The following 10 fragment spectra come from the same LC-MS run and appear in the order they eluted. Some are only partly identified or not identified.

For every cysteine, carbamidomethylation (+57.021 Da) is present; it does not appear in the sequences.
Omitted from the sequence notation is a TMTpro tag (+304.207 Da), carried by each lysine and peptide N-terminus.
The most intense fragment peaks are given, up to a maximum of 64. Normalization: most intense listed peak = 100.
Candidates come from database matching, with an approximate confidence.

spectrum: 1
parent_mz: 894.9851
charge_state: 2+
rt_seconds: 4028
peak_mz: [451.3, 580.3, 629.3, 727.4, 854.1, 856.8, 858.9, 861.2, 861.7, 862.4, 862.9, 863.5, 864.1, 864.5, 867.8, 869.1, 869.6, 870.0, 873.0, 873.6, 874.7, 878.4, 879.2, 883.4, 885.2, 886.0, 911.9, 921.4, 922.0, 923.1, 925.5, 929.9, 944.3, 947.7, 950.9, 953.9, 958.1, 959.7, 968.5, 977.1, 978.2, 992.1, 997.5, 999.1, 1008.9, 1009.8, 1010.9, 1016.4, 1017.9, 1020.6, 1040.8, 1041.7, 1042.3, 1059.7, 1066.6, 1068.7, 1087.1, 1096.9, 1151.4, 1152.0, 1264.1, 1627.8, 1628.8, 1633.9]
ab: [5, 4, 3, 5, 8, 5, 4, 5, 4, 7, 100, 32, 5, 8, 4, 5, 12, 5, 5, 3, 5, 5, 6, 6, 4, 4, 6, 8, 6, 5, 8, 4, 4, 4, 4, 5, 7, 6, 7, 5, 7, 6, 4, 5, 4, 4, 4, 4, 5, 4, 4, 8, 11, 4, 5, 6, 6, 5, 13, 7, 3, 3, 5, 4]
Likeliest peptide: AMSAM[Oxidation]IHFEK, tentative, 55% / AM[Oxidation]SAMIHFEK, speculative, 35%
The site of the modification is ambiguous.
Fragment matches under the best match:
  925.5 b6
  727.4 y3
  451.3 y1
  580.3 y2

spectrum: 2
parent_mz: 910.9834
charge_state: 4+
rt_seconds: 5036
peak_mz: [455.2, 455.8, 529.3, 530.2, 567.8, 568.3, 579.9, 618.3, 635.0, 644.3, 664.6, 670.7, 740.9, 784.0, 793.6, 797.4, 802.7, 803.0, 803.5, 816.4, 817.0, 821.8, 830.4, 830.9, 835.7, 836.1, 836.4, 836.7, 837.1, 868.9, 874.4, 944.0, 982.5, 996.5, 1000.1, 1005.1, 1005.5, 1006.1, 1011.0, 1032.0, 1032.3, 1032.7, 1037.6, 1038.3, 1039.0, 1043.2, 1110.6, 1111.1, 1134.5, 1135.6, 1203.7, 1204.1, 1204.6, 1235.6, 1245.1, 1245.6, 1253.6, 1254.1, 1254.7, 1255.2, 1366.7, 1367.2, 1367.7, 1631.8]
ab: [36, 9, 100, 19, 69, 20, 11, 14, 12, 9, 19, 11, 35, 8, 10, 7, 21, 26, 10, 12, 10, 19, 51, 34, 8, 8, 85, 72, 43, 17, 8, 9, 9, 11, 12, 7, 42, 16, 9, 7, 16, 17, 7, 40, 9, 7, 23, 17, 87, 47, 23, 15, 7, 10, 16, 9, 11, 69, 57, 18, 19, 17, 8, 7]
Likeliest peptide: HKDFCNNLVTTAPLWTPQPPADPGSLR, good, 90%
Fragment matches:
  529.3 y5
  1134.5 y11
  836.7 b16+++
  567.8 y11++
  1254.1 b16++
  1135.6 y11 isotope
  1005.5 b12++
  1038.3 b22+++
  455.2 y9++
  740.9 b14+++
  803.0 b15+++
  1110.6 b14++
  1203.7 b15++
  530.2 y5 isotope
  1366.7 b18++
  868.9 b9++ or b17+++
  618.3 y12++
  816.4 y15++
  1000.1 b21+++
  1235.6 y12
  644.3 y6
  944.0 b19+++ or y18-H2O++
  874.4 b2
  1631.8 y15
  1037.6 y10

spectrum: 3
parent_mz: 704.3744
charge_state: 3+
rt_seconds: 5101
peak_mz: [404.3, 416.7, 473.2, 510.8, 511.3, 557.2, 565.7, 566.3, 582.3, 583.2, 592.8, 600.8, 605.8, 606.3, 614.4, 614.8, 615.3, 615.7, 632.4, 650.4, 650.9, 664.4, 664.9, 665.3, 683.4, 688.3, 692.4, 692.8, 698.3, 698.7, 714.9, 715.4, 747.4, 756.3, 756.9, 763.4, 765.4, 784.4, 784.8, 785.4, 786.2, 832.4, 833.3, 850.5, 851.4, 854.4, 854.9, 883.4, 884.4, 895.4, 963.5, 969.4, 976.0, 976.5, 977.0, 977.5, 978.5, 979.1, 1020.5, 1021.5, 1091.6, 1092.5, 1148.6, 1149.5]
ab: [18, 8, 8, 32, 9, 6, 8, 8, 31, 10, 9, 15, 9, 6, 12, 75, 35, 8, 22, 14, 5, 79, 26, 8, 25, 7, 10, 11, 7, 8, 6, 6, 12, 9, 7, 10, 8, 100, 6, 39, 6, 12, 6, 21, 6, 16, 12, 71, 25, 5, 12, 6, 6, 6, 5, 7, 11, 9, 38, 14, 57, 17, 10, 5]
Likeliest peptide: VPMMSLQHVTTPYFR, firm, 99%
Fragment matches:
  784.4 y6
  664.4 b9++
  614.8 b8++
  883.4 y7
  1091.6 b7
  1020.5 y8
  510.8 y8++
  582.3 y4
  884.4 y7 isotope
  683.4 y5
  632.4 b3
  850.5 b5
  404.3 b1
  1092.5 b7 isotope
  854.4 y14++
  1021.5 y8 isotope
  832.4 b5-H2O
  963.5 b6
  763.4 b4
  1148.6 y9
  583.2 y4 isotope
  605.8 b8-H2O++
  698.7 prec-H2O+++
  765.4 b11++
  565.7 y9-H2O++
  851.4 b5 isotope
  833.3 b5-H2O isotope
  714.9 b10++
  1149.5 y9 isotope
  895.4 b13++

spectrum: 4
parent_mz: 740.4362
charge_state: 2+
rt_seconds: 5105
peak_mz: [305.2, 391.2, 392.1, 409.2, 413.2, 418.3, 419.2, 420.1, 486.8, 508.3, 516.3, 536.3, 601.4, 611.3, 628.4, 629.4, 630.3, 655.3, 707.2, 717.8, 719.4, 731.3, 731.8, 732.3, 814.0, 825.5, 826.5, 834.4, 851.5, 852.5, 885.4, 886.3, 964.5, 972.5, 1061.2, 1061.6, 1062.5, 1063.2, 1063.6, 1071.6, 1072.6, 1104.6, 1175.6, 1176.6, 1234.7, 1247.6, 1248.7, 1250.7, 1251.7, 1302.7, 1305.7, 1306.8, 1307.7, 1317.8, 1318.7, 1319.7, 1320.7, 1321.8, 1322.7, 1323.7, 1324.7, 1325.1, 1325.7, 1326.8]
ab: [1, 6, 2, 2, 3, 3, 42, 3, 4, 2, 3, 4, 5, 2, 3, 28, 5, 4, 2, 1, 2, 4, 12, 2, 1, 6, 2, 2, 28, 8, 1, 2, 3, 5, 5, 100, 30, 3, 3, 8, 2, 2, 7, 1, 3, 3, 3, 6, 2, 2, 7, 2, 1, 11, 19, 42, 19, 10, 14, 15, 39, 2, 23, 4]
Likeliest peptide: NPLPVFVYAR, firm, 99%
Fragment matches:
  1061.6 y9
  419.2 b1
  1062.5 y9 isotope
  851.5 y7
  629.4 b3
  852.5 y7 isotope
  1071.6 b7
  1305.7 b9
  825.5 b5
  601.4 a3
  972.5 b6
  630.3 b3 isotope
  655.3 y5
  964.5 y8
  1234.7 b8
  516.3 b2
  420.1 b1 isotope
  1072.6 b7 isotope
  1306.8 b9 isotope
  611.3 b3-H2O
  409.2 y3
  826.5 b5 isotope
  508.3 y4

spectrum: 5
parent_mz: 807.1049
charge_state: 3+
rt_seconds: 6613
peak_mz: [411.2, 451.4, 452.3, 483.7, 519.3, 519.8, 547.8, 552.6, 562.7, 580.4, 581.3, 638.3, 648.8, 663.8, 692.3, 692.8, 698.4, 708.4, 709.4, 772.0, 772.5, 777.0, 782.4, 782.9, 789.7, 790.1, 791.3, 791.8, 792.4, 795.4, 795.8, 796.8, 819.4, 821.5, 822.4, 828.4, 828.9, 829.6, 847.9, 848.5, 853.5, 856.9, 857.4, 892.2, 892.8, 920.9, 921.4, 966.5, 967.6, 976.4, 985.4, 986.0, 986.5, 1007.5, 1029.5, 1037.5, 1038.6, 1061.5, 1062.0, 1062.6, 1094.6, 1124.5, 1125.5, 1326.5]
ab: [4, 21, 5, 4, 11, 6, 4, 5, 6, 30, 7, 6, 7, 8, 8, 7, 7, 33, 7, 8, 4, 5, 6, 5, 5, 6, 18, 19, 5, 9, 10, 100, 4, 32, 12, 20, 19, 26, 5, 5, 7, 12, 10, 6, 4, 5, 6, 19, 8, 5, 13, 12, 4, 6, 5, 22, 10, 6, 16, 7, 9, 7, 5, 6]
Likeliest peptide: WFSAGLASNSSWLQEK, good, 90%
Fragment matches:
  708.4 y3
  821.5 y4
  580.4 y2
  1037.5 b7
  451.4 y1
  966.5 b6
  791.3 b12-H2O++ or b12-NH3++
  985.4 b15++
  822.4 y4 isotope
  856.9 b13++
  519.3 b7++
  1038.6 b7 isotope
  1094.6 y6
  967.6 b6 isotope
  581.3 y2 isotope
  1124.5 b8
  709.4 y3 isotope
  853.5 b5
  638.3 b2
  1007.5 y5
  1125.5 b8 isotope
  452.3 y1 isotope
  411.2 y4++
  547.8 y6++

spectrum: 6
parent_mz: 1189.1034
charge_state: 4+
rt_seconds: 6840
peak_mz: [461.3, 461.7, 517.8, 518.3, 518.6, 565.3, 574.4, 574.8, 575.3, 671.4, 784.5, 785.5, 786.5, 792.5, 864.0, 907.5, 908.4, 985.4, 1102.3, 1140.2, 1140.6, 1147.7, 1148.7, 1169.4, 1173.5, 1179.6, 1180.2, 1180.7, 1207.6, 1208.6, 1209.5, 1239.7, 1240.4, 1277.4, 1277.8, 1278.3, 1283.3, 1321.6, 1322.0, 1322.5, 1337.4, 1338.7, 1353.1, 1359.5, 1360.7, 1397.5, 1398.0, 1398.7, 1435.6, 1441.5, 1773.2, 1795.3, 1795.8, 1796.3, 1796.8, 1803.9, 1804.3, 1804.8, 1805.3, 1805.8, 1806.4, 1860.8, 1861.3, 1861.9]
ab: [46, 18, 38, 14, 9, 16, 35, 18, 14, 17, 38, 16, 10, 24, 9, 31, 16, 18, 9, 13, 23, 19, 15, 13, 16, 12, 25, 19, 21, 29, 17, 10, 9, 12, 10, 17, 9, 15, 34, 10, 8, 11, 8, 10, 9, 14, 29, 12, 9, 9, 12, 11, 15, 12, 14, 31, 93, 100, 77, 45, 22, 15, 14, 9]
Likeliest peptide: GVPILHLIPSPFPEVWHTM[Oxidation]DDNEENLDESTIDNLNK, good, 90%
Protein's organism: Macaca mulatta
Fragment matches:
  1804.3 y28++
  461.3 b2
  517.8 b7++
  784.5 b5
  574.4 b8++
  907.5 y5
  1208.6 y8
  792.5 y4
  1147.7 b8
  1278.3 y30+++
  671.4 b4
  1209.5 y8 isotope
  565.3 y2
  785.5 b5 isotope
  908.4 y5 isotope
  1860.8 y29++
  1148.7 b8 isotope
  1321.6 b32+++
  1359.5 b33+++

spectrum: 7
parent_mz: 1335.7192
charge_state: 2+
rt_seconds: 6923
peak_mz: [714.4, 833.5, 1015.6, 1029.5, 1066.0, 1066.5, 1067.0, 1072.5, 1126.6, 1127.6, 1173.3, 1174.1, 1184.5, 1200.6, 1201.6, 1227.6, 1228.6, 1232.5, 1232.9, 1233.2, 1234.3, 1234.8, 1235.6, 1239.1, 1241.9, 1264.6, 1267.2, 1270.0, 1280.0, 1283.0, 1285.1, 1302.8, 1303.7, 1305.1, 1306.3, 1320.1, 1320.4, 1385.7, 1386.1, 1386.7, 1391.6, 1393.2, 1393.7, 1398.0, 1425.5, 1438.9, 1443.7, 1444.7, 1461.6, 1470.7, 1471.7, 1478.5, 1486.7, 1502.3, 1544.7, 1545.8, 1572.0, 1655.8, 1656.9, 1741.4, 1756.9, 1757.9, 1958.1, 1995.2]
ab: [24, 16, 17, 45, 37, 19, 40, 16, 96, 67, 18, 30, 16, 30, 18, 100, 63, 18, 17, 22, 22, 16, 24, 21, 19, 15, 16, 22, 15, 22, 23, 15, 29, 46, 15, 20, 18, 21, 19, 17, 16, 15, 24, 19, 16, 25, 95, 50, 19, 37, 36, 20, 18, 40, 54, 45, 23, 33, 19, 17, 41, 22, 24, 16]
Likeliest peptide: VFYSITGQGADTPPVGVFIIER, good, 90%
Fragment matches:
  1227.6 y11
  1126.6 y10
  1443.7 b11
  1127.6 y10 isotope
  1228.6 y11 isotope
  1544.7 b12
  1444.7 b11 isotope
  1029.5 y9
  1545.8 b12 isotope
  1756.9 y17
  1470.7 y14
  1471.7 y14 isotope
  1655.8 y16
  1200.6 b8
  714.4 b3
  1757.9 y17 isotope
  1656.9 y16 isotope
  1201.6 b8 isotope
  1015.6 b6
  833.5 y7
  1072.5 b7

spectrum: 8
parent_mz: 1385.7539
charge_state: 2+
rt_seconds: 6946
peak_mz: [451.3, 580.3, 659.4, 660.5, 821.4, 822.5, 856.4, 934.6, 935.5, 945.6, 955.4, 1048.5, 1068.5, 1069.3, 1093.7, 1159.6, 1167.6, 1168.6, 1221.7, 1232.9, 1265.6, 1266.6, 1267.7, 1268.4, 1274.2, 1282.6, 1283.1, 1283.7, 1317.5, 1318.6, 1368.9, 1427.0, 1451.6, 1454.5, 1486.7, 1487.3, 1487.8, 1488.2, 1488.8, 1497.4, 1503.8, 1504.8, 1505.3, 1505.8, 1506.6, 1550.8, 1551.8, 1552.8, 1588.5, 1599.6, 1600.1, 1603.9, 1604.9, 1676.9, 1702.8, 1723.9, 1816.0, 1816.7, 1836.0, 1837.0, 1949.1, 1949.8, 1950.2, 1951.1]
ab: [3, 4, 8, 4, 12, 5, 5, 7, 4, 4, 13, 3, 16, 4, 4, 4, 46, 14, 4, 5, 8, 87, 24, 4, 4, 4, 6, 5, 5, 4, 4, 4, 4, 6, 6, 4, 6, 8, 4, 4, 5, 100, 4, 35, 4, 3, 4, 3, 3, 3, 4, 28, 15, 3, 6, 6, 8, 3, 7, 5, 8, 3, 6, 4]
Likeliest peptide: CDFEVLVVPWQNSSQLLK, firm, 99%
Fragment matches:
  1504.8 y10
  1266.6 b8
  1167.6 b7
  1603.9 y11
  1267.7 b8 isotope
  1068.5 b6
  1604.9 y11 isotope
  1168.6 b7 isotope
  955.4 b5
  659.4 y3-H2O
  1816.0 y13
  1486.7 y10-H2O
  1702.8 y12
  856.4 b4
  1221.7 y8
  580.3 b2
  1093.7 y7
  1069.3 b6 isotope
  451.3 y1

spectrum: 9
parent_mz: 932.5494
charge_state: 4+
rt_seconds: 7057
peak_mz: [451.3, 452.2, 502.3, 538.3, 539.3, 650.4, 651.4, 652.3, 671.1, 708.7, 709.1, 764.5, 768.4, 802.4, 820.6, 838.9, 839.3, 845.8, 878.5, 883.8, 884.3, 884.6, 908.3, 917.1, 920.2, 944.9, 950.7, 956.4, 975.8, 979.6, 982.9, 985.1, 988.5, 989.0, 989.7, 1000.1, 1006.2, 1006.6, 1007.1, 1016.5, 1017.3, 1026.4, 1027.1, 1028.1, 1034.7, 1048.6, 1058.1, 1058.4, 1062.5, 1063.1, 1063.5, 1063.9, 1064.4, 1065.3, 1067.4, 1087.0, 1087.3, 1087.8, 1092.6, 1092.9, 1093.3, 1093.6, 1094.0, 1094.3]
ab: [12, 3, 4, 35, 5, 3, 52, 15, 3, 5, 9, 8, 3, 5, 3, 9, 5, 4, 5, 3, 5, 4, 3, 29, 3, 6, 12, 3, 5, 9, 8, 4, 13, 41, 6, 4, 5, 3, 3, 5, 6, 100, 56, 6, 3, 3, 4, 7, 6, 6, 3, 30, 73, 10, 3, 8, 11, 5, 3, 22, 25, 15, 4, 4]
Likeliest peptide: LAQKVPTADLEHVLPLAEDVTNILSK, good, 90%
Protein's organism: Macaca mulatta
Fragment matches:
  1026.4 b23+++
  1064.4 b24+++
  651.4 y3
  538.3 y2
  917.1 b20+++
  1093.3 b25+++
  652.3 y3 isotope
  988.5 b22+++
  950.7 b21+++
  451.3 y1
  709.1 b14+++
  979.6 y6
  764.5 y4
  539.3 y2 isotope
  1006.2 b13++
  878.5 y5
  452.2 y1 isotope

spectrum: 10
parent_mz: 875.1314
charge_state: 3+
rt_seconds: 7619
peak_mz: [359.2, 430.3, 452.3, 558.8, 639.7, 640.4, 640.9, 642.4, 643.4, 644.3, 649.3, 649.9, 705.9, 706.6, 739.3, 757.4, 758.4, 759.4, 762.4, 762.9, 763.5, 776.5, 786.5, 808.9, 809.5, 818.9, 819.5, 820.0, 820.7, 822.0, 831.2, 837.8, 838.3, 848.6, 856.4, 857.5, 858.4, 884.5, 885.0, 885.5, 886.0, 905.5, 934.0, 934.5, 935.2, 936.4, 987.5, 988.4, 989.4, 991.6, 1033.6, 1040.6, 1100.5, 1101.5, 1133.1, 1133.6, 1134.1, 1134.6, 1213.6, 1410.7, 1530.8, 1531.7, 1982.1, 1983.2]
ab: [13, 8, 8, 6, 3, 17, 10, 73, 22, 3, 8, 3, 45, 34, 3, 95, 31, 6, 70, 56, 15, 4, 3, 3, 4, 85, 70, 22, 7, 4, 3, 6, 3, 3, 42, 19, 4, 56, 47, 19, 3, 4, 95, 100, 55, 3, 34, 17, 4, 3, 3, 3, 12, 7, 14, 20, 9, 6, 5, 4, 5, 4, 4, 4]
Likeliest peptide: FPGAVEGATYILLMVDPDAPSR, firm, 99%
Protein's organism: Macaca mulatta
Fragment matches:
  757.4 y7
  934.0 b15++
  818.9 b13++
  642.4 y6
  762.4 b12++
  884.5 b14++
  705.9 b11++
  856.4 y8
  987.5 y9
  758.4 y7 isotope
  643.4 y6 isotope
  1133.6 b19++
  857.5 y8 isotope
  988.4 y9 isotope
  359.2 y3
  1100.5 y10
  430.3 y4
  452.3 b1
  1101.5 y10 isotope
  1213.6 y11
  776.5 b5
  1982.1 b16
  1983.2 b16 isotope
  905.5 b6
  1410.7 b11
  991.6 b16++
  1033.6 b8
  739.3 y7-H2O
  838.3 y8-H2O

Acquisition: This one is from Macaca mulatta. Adult male rhesus macaques consumed daily THC edibles with stepwise dose increases, then stopped THC; each animal served as its own control. Seminal fluid was sampled before THC, at moderate and heavy THC doses, and after discontinuation, and compared by TMT quantitative proteomics. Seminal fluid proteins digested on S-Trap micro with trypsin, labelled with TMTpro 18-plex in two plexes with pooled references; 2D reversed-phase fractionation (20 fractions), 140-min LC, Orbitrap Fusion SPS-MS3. Recorded for this sample: run type: fraction series; material: seminal fluid; mixed conditions: pre-THC, moderate THC, heavy THC and post-discontinuation samples plus pooled reference. Protease for the digest: trypsin. Instrument of acquisition: Orbitrap Fusion. Expect fragment mass errors of up to 0.5 m/z.